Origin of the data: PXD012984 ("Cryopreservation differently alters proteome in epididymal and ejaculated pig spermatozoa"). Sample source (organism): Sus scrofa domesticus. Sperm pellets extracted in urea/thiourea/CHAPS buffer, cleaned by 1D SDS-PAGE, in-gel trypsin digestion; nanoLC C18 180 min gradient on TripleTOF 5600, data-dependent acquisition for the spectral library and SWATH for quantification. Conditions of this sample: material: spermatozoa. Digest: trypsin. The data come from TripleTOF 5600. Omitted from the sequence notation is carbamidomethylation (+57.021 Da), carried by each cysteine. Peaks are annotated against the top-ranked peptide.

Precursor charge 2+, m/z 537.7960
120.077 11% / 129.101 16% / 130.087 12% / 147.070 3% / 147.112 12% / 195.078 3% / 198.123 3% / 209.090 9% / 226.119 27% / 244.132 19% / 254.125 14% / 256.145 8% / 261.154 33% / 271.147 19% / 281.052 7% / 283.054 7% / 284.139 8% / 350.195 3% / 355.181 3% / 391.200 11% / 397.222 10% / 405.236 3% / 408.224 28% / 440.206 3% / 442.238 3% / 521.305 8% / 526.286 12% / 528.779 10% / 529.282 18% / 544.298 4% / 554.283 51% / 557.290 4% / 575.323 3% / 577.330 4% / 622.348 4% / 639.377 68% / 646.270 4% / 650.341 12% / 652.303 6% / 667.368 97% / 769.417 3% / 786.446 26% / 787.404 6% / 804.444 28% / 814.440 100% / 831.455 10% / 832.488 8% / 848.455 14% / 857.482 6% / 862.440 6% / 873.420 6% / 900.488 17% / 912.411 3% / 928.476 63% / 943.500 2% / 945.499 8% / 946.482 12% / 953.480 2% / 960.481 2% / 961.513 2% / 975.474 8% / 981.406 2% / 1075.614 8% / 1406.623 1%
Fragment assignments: 147.112 [y1], 261.154 [y2], 408.224 [y3], 521.305 [y4], 804.444 [y6], 271.147 [b2], 554.283 [b4], 667.368 [b5], 814.440 [b6], 928.476 [b7], 129.101 [y1-18], 130.087 [y1-17], 244.132 [y2-17], 391.200 [y3-17], 787.404 [y6-17], 943.500 [y7-17], 254.125 [b2-17], 350.195 [b3-18], 650.341 [b5-17], 526.286 [a4], 900.488 [a7], 529.282 [prec-17(2+)], 256.145 [internal PW-28], 284.139 [internal PW], 397.222 [internal PWI]
Best match: NRPWIFNK
Certainty: very strong
Mods: none | Precursor error: +0.4 ppm | Explained intensity: 65% | Precursor neutral mass: 1073.577 Da